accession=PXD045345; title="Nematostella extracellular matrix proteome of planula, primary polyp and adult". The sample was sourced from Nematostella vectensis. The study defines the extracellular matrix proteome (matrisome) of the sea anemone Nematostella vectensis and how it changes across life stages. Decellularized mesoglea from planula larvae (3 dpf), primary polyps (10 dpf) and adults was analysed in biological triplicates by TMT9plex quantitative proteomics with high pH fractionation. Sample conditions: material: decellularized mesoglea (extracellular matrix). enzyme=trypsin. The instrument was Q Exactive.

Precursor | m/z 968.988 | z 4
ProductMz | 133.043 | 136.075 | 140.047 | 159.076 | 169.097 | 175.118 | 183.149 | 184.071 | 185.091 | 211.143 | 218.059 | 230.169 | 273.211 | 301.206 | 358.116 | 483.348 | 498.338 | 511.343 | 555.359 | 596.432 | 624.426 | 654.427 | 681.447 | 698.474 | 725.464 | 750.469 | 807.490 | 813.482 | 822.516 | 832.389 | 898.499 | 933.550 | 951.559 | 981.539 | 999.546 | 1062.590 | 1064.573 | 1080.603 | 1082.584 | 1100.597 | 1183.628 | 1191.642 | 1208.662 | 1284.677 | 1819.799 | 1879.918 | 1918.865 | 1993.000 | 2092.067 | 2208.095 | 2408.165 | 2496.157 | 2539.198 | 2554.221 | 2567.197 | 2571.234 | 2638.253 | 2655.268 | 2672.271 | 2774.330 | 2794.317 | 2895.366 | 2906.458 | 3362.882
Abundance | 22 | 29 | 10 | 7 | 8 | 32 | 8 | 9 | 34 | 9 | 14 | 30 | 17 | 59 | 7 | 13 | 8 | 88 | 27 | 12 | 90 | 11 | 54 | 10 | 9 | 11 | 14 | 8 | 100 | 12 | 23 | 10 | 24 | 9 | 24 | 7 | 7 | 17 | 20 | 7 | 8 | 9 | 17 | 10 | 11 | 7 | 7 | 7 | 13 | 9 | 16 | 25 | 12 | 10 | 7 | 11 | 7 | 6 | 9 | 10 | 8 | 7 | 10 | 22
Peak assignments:
  175.12 y(1)
  498.34 y(4)
  555.36 y(5)
  654.43 y(6)
  725.46 y(7)
  822.52 y(8)
  951.56 y(9)
  1080.60 y(10)
  1208.66 y(11)
  2408.17 y(22)
  2571.23 y(23)
  2672.27 y(24)
  301.21 b(1)
  511.34 b(3)
  624.43 b(4)
  681.45 b(5)
  898.50 b(7)
  999.55 b(8)
  1100.60 b(9)
  1819.80 b(15)
  1918.87 b(16)
  933.55 y(9)-H2O
  1062.59 y(10)-H2O
  1191.64 y(11)-NH3
  2554.22 y(23)-NH3
  2655.27 y(24)-NH3
  981.54 b(8)-H2O
  1082.58 b(9)-H2O
  1183.63 b(10)-H2O
  1284.68 b(11)-H2O
  273.21 a(1)
  483.35 a(3)
  596.43 a(4)
  159.08 internal GT
  169.10 internal PA
  183.15 internal PL-CO
  211.14 internal PL
  218.06 internal GC(+57.02)
  133.04 imm(C(cam))
  136.08 imm(Y)
  230.17 cleaved tag
Matches:
1) (+229.16)-APLIGC(+57.02)GTTTTYSNDVIVYSNAVQEEPAVGPILR plus a calcium ion in place of two protons (+37.947 Da), site not determined (fairly high, 90%)
Protein: Uncharacterized protein (NEMVEDRAFT_v1g197457, A7RI46) | Residues: 513-546 | Neutral mass: 3871.923 Da